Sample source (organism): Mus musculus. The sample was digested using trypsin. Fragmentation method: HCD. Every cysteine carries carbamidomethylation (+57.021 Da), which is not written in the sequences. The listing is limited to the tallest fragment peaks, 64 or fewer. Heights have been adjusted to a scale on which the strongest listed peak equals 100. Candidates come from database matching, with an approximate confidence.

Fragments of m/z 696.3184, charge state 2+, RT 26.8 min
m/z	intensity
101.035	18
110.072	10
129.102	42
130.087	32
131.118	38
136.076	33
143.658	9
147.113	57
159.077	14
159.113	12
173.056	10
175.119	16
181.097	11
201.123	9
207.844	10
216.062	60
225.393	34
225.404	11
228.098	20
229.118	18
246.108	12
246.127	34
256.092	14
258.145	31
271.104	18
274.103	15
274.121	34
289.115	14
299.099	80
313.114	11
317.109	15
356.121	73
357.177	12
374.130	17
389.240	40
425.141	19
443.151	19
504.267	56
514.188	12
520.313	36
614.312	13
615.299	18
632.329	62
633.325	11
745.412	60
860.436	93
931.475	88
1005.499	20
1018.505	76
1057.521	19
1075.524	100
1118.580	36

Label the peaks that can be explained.
1075.52  y10
860.44  y7
931.48  y8
299.10  b3-H2O
1018.51  y9
356.12  b4-H2O
632.33  y5
745.41  y6
216.06  b2
147.11  y1
504.27  y4
129.10  y1-H2O
389.24  y3
130.09  y1-NH3
258.15  y2-H2O
228.10  int TGS-H2O
1057.52  y10-H2O
443.15  b5-H2O
101.04  b1
229.12  int DI
615.30  y5-NH3
374.13  b4
317.11  b3
274.10  int DTG
159.08  int TG
256.09  int DTG-H2O
289.12  a3
614.31  y5-H2O
514.19  b6-H2O
357.18  int DIQ
246.11  int TGS
201.12  int DI-CO

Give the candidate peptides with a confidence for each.
1) (carb)-GDTGSADIQDLEK (90%)

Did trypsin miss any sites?
It has none.

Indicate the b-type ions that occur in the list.
b1, b2, b3 and b4.

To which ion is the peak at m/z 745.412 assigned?
m/z 745.412, ion y6, the last 6 residues (IQDLEK), charge 1+.

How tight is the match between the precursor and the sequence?
The calculated value is m/z 696.3179, and the resulting error is +0.7 ppm.